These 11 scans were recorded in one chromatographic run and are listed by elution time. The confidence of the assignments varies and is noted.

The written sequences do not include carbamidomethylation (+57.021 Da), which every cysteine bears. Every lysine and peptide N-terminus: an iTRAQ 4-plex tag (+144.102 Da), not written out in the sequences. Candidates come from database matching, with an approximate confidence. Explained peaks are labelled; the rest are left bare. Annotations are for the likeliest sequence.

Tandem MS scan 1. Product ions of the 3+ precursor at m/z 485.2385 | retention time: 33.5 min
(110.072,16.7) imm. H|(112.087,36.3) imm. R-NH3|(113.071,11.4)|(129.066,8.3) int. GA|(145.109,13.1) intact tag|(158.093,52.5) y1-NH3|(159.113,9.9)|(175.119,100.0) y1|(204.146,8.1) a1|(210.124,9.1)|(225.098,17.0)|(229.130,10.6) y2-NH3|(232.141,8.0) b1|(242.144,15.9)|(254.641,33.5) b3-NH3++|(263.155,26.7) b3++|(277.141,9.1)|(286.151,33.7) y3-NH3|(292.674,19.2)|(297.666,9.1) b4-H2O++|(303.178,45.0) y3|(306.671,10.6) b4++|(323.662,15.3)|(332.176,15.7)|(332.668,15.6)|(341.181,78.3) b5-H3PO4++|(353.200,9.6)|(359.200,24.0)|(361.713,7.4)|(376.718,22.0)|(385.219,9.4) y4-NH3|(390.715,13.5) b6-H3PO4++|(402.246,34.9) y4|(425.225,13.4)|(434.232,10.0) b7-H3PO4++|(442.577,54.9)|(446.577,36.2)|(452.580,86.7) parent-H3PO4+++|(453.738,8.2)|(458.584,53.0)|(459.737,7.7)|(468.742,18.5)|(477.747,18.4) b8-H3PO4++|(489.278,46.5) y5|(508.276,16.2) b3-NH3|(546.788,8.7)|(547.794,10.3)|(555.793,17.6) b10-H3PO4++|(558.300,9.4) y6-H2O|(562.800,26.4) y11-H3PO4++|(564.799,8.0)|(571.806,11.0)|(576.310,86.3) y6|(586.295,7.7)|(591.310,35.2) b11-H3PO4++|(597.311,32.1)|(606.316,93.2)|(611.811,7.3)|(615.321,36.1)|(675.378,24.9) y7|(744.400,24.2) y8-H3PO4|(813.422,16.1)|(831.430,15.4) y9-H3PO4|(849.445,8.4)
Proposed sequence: SHRSS(+79.97)VSSVGAR
Reliability: 0.90
Other possibilities: SHRS(+79.97)SVSSVGAR - 0.10
Protein's organism: Mus musculus

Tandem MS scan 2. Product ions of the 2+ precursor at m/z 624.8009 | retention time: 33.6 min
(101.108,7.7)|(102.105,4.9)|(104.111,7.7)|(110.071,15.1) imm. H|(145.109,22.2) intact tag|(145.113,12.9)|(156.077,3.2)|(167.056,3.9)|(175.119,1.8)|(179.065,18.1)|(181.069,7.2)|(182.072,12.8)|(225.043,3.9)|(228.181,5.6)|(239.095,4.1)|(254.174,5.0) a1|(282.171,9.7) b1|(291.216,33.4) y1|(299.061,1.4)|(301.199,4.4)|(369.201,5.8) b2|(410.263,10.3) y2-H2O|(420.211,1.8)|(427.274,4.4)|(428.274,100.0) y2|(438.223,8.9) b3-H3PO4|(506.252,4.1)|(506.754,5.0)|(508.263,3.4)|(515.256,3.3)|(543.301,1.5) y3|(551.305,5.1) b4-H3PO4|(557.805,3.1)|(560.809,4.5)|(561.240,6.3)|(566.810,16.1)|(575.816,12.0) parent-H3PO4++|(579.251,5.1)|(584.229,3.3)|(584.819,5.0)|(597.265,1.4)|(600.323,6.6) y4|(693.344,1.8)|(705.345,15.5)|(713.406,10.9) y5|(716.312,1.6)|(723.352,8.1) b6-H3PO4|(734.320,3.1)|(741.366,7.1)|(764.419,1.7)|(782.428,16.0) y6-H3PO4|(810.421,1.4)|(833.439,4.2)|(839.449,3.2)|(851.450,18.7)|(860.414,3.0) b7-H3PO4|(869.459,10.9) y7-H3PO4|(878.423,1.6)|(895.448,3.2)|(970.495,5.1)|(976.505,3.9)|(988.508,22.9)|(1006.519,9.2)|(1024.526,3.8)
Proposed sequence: HSS(+79.97)LGDHK
Reliability: 0.99
Protein's organism: Mus musculus

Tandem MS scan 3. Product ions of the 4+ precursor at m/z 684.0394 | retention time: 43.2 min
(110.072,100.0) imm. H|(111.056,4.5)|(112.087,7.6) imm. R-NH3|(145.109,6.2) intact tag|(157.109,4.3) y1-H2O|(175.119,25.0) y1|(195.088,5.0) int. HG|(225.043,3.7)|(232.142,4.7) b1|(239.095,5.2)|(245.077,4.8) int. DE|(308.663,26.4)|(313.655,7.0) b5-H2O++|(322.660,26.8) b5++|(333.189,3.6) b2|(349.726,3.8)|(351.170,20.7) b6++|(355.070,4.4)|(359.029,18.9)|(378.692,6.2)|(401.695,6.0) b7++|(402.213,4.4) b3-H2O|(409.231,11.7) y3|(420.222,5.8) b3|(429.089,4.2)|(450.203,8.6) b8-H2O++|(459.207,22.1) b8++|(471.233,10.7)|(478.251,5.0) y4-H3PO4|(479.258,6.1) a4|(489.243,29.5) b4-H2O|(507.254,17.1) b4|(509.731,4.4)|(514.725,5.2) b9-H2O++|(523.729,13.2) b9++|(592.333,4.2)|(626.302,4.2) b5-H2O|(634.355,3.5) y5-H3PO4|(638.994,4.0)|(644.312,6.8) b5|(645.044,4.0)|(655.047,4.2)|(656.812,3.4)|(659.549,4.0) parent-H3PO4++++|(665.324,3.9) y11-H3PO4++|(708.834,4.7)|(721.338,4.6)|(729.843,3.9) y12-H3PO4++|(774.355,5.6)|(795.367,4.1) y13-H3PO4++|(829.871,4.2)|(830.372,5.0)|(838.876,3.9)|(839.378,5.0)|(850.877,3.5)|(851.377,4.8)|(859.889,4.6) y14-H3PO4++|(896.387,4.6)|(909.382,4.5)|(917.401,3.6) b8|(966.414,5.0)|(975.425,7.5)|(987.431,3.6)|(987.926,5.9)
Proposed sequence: STSSHGTDEMESSSYRDRS(+79.97)PHR
Reliability: 0.90
Protein's organism: Mus musculus

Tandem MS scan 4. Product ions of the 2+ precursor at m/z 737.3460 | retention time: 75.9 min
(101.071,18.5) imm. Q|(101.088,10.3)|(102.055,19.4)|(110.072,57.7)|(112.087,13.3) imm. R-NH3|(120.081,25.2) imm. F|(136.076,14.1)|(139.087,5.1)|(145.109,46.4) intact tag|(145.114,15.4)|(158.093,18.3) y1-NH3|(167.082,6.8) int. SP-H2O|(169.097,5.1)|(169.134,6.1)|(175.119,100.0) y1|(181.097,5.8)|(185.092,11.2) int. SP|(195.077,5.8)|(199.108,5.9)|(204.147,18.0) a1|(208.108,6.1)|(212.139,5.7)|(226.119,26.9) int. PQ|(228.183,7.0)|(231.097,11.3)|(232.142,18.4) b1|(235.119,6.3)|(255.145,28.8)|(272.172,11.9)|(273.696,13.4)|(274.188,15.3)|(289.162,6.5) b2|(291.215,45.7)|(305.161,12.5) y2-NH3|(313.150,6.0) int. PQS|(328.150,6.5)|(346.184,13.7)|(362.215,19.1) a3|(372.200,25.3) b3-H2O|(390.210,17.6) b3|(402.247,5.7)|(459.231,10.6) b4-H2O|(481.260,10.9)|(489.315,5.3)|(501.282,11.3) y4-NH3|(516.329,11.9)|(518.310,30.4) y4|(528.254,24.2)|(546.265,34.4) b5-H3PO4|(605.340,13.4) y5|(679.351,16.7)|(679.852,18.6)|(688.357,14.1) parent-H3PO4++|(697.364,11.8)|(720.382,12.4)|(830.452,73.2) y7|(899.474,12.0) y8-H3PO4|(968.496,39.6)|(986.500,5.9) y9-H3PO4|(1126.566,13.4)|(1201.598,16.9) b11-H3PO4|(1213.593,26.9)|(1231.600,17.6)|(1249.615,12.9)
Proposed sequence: SGTSS(+79.97)PQSPVFR
Reliability: 0.90
Other possibilities: SGTS(+79.97)SPQSPVFR - 0.10
Protein's organism: Mus musculus

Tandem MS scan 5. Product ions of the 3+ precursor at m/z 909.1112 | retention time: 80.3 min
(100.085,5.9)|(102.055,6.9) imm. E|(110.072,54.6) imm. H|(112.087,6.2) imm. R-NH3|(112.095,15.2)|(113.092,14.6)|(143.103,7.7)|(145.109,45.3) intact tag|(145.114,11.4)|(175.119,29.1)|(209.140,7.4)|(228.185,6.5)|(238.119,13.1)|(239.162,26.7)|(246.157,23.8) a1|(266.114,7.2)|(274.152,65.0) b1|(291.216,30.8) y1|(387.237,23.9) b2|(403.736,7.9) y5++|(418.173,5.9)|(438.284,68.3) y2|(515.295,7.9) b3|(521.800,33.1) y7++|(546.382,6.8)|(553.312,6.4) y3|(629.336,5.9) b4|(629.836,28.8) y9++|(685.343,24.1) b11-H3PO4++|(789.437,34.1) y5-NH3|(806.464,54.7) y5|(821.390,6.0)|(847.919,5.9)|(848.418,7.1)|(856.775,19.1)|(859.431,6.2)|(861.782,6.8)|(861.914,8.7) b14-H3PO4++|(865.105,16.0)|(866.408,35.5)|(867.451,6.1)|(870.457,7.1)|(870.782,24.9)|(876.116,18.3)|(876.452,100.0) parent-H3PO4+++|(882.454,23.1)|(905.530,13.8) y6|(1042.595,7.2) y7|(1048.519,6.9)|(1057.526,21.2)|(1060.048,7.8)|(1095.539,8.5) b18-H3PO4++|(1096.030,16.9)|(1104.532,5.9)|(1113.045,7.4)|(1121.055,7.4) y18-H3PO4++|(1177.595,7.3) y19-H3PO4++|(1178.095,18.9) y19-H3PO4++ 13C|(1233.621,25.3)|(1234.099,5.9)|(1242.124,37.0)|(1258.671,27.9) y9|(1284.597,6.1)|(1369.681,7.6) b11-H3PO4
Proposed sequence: EIQNGT(+79.97)LRESDSEHVPRDFK
Reliability: 0.70
Other possibilities: EIQNGTLRES(+79.97)DSEHVPRDFK - 0.30
Protein's organism: Mus musculus

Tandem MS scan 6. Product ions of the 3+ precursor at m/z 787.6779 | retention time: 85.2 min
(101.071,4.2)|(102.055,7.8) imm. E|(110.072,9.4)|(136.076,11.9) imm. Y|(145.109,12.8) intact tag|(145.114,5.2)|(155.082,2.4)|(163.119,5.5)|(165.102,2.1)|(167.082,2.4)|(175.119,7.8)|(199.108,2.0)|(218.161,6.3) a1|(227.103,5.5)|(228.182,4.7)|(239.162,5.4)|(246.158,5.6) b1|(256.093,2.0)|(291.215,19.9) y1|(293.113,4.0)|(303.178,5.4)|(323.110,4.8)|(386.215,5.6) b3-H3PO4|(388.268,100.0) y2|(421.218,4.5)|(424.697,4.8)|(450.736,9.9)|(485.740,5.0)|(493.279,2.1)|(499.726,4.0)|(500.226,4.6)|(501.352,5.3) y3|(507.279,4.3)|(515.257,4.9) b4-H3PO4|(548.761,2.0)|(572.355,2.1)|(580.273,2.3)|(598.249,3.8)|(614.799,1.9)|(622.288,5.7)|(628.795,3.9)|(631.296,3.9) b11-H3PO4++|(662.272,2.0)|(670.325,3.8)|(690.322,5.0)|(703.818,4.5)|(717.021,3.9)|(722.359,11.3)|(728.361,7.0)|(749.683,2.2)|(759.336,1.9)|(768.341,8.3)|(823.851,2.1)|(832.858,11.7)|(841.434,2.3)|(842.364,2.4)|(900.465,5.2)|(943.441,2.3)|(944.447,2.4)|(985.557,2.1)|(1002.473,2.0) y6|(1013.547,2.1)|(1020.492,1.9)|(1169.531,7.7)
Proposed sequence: TAS(+79.97)ETRSEGSEY(+79.97)EEIPK
Reliability: 0.65
Other possibilities: TASETRS(+79.97)EGSEY(+79.97)EEIPK - 0.05; TASETRSEGS(+79.97)EY(+79.97)EEIPK - 0.05

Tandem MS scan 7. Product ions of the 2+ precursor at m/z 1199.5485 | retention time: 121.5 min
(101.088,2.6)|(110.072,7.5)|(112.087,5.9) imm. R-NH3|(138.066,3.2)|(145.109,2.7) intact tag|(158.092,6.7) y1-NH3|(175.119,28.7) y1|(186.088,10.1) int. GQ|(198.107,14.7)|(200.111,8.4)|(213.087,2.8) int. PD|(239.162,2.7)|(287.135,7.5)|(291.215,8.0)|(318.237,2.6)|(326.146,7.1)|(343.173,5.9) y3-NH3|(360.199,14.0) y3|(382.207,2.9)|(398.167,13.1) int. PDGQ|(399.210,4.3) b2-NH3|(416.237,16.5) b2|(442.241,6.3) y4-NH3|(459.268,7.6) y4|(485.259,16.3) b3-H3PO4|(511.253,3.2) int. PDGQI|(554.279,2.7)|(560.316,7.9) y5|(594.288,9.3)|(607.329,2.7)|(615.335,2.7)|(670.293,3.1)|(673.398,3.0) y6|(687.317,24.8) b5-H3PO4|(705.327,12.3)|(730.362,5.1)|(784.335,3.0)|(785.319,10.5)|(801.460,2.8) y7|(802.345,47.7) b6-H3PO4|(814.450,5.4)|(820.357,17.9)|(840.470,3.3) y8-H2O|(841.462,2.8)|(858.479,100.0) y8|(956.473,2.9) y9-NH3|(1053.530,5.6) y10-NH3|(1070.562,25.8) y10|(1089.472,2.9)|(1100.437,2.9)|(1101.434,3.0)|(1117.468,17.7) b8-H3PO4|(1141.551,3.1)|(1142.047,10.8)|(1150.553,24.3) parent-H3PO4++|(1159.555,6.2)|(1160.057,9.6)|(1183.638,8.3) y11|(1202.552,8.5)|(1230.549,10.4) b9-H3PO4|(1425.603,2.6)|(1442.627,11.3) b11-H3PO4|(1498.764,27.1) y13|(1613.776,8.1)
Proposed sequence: RDS(+79.97)SDDWEIPDGQITVGQR
Reliability: 0.75
Other possibilities: RDSS(+79.97)DDWEIPDGQITVGQR - 0.25
Protein's organism: Mus musculus

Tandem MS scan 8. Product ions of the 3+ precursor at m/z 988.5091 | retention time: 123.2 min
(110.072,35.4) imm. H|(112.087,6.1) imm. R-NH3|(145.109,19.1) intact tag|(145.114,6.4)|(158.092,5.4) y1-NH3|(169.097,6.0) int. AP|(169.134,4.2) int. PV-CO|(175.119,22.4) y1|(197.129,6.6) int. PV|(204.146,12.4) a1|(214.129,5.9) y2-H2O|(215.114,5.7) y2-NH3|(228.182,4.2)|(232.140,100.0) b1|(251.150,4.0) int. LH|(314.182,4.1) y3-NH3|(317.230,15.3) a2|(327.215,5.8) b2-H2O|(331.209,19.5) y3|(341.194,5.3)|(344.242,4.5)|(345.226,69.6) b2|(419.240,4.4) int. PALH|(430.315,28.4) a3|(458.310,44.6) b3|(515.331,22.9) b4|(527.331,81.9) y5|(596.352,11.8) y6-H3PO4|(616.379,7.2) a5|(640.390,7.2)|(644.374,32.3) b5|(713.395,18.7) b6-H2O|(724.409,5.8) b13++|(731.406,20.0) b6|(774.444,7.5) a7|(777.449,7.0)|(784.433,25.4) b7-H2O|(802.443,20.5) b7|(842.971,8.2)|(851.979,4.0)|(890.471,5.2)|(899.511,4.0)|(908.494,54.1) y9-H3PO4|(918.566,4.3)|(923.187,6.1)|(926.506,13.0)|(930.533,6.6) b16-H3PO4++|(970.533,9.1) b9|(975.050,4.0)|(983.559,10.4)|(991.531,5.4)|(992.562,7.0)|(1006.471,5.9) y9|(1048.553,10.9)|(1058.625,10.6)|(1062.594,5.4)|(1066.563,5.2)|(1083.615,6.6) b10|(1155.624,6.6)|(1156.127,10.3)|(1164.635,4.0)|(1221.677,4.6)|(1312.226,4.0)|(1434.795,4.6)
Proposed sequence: SLLGESAPALHLNKGT(+79.97)PSQS(+79.97)PVVGR
Reliability: 0.98
Protein's organism: Mus musculus

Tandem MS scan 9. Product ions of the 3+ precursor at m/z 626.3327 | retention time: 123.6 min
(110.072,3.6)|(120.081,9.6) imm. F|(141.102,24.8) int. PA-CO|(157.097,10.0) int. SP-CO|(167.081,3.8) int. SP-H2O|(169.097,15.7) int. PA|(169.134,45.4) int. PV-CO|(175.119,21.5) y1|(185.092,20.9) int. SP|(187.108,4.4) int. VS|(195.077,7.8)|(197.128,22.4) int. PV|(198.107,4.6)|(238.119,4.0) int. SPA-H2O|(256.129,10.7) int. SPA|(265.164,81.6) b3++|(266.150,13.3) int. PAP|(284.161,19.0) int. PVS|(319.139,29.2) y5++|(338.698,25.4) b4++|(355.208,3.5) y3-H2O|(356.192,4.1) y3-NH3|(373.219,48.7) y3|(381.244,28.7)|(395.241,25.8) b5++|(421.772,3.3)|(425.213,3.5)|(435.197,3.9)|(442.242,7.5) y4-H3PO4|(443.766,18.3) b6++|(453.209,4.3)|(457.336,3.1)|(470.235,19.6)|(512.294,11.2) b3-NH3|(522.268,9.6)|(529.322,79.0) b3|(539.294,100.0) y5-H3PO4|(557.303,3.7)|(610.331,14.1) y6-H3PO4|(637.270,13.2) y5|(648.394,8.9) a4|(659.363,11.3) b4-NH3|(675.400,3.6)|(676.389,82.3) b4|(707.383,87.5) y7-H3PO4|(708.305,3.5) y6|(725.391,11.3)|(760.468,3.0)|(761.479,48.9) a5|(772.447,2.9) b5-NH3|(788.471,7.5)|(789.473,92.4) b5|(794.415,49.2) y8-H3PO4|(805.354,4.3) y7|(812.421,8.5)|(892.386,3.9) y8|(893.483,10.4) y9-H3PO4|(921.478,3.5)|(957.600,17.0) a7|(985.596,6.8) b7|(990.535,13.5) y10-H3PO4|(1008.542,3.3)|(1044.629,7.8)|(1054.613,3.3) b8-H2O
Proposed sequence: RIDFIPVSPAPS(+79.97)PTR
Reliability: 0.99
Protein's organism: Mus musculus

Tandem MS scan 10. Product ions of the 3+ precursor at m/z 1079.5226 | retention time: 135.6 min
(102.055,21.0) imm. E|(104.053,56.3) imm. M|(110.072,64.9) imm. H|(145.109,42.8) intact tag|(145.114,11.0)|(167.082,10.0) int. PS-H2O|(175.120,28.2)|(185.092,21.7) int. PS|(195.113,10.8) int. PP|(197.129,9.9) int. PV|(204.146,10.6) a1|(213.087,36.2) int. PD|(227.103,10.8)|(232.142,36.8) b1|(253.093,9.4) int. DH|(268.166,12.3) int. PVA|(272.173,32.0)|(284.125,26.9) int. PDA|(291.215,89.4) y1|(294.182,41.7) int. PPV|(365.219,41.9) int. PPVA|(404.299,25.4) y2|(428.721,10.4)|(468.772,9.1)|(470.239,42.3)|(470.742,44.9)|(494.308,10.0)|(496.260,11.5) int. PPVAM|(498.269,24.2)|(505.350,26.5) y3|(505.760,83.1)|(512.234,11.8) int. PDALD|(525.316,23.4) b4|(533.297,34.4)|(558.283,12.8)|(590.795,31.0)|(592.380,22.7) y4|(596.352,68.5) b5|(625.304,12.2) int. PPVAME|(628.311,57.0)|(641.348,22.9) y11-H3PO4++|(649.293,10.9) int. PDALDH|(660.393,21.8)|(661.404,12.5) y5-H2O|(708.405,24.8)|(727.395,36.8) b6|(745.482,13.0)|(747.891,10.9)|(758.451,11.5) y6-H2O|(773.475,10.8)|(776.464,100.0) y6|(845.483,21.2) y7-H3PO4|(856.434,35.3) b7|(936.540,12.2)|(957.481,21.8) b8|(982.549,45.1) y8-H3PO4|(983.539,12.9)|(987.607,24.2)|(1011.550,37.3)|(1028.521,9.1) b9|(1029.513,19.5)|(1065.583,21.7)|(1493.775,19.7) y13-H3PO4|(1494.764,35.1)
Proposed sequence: SPPVAMETASTGMAAVPDALDHS(+79.97)PSSTLK
Reliability: 0.99
Protein's organism: Mus musculus

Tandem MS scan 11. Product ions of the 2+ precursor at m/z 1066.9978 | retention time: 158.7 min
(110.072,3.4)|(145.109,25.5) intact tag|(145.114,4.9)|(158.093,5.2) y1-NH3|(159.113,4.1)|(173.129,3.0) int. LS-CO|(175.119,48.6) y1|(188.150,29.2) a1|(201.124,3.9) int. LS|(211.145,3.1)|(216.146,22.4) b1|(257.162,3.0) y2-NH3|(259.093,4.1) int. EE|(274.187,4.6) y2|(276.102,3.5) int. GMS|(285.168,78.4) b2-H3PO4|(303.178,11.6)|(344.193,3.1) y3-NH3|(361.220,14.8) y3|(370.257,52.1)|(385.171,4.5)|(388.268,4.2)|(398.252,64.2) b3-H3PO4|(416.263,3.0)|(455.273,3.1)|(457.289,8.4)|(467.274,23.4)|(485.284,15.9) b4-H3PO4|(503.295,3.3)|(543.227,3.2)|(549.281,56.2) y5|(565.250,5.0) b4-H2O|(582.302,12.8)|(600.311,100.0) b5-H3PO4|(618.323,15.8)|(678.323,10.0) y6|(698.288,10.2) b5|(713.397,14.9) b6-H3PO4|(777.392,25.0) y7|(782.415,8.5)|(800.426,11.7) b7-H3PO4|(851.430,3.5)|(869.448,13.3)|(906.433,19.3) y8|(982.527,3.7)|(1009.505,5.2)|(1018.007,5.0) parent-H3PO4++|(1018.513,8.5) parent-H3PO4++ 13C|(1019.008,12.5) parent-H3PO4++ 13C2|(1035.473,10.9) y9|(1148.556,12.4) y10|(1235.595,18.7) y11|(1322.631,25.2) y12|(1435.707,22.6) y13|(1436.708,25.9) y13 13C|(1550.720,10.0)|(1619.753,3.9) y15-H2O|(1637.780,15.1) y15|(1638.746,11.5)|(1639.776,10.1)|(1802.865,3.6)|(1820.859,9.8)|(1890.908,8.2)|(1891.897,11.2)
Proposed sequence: AS(+79.97)LSDLSSLEEVEGMSVR
Reliability: 0.90
Other possibilities: ASLS(+79.97)DLSSLEEVEGMSVR - 0.10
Protein's organism: Mus musculus

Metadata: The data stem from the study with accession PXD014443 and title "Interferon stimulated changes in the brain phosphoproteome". Sample origin: Mus musculus. Recorded for this sample: material: primary astrocytes; extract: singly phosphorylated peptides; fraction: 2. The proteins were cleaved with trypsin. The instrument in this experiment was Q Exactive.